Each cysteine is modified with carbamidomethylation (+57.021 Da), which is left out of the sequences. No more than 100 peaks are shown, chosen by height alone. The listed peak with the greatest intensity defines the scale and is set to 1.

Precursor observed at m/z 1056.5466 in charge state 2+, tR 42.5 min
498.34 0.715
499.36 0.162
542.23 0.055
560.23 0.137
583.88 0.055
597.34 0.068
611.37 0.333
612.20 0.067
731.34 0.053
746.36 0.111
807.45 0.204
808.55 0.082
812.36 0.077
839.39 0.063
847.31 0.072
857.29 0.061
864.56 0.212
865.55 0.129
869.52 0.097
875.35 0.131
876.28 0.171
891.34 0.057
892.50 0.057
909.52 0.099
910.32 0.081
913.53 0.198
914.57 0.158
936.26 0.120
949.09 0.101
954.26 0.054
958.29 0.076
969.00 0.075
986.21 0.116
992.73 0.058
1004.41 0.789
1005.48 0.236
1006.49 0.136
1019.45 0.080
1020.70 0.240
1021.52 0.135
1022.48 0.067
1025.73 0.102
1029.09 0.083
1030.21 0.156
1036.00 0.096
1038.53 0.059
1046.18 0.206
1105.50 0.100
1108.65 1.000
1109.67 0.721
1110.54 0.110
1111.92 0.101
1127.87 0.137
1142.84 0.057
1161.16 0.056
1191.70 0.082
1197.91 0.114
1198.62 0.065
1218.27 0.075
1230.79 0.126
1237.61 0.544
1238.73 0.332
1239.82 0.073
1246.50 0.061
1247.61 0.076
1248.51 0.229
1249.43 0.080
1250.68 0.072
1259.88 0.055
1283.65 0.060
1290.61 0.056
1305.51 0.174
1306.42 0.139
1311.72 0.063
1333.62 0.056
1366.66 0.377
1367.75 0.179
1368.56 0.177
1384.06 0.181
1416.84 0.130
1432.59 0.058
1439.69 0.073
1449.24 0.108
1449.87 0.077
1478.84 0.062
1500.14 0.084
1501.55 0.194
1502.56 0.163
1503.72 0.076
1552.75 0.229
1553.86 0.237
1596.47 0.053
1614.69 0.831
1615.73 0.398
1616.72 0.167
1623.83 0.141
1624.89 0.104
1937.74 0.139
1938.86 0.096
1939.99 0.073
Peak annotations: 498.34: y4, 611.37: y5, 807.45: y7, 864.56: y8, 1108.65: y10, 1237.61: y11, 1366.66: y12, 1552.75: y13, 1623.83: y14, 812.36: y14(2+), 560.23: b5, 746.36: b6, 875.35: b7, 1004.41: b8, 1248.51: b10, 1305.51: b11, 1501.55: b13, 1614.69: b14, 542.23: b5-18, 857.29: b7-18, 847.31: a7, 499.36: y4 iso1, 612.20: y5 iso1, 808.55: y7 iso1, 865.55: y8 iso1, 1005.48: b8 iso1, 1109.67: y10 iso1, 1238.73: y11 iso1, 1249.43: b10 iso1, 1306.42: b11 iso1, 1367.75: y12 iso1, 1502.56: b13 iso1, 1553.86: y13 iso1, 1615.73: b14 iso1, 1624.89: y14 iso1
Possible sequences:
- DMEIAWEEPFGPVLPIIR - 99%
Molecular formula: C99H150N22O27S | Calculated monoisotopic mass: 2111.0761 Da | Error: +1.2 ppm | Intensity explained: 61% | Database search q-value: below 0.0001 | Neutral mass: 2111.079 Da

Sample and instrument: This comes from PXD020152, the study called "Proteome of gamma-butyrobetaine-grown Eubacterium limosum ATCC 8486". Material from Eubacterium limosum was analysed. Conditions of this sample: strain: ATCC 8486; genome: CP019962.1; material: cells; treatment: gamma-butyrobetaine as growth substrate; dose: 50 mM; medium: defined anaerobic low salt medium. Digestion: trypsin. The measurements were made on Orbitrap Fusion. MS2 resolution: low (0.5 m/z tolerance).